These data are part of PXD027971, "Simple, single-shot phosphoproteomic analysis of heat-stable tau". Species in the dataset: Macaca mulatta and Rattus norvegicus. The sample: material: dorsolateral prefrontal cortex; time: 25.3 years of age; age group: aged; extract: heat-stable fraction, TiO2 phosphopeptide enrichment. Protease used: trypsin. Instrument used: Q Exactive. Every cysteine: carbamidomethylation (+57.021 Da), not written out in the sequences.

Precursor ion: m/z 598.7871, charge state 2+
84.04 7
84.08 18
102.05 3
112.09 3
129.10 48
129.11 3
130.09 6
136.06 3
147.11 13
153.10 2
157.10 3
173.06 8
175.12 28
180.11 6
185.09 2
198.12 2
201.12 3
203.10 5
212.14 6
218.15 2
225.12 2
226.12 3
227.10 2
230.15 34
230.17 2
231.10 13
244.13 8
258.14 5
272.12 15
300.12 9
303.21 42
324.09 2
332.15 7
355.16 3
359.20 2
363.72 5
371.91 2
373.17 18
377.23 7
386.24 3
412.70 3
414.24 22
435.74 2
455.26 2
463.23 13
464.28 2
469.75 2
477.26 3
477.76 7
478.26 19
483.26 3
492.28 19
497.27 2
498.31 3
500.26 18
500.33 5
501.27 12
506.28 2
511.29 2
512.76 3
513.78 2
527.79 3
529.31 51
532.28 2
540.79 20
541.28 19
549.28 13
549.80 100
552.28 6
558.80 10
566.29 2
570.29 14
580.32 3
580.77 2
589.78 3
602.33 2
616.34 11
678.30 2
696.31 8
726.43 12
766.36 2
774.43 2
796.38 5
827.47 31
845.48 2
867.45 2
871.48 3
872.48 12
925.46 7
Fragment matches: 84.04 imm E-H2O | 84.08 imm K-NH3 | 102.05 imm E | 112.09 imm R-NH3 | 129.10 GV-CO internal | 157.10 GV internal | 173.06 b2 | 175.12 y1 | 201.12 VT internal | 212.14 TK-H2O internal | 227.10 PE internal | 230.15 TK internal | 244.13 a3 | 258.14 EK internal | 272.12 b3 | 303.21 y2 | 355.16 b4-H2O | 363.72 y6-H3PO4(2+) | 373.17 b4 | 386.24 GVTK internal | 412.70 y6(2+) | 414.24 y3-H2O | 463.23 y7(2+) | 483.26 b5-H2O | 492.28 y9-H3PO4(2+) | 501.27 b5 | 511.29 y4-H2O | 512.76 y8(2+) | 529.31 y4 | 532.28 y9-H2O(2+) | 541.28 y9(2+) | 549.80 prec-H3PO4(2+) | 570.29 b6-H3PO4 | 589.78 prec-H2O(2+) | 678.30 y5-H2O | 696.31 y5 | 726.43 y6-H3PO4 | 796.38 b8-H3PO4 | 827.47 y7-H3PO4 | 925.46 y7
Matches:
1) DGVTKS[+79.9663]PEKR 99%
PTMs: phosphorylation on S6; Molecular formula: C46H82N15O20P; Precursor error: -0.1 ppm; Intensity explained: 70%; Residues whose order the peaks leave open: P7-E8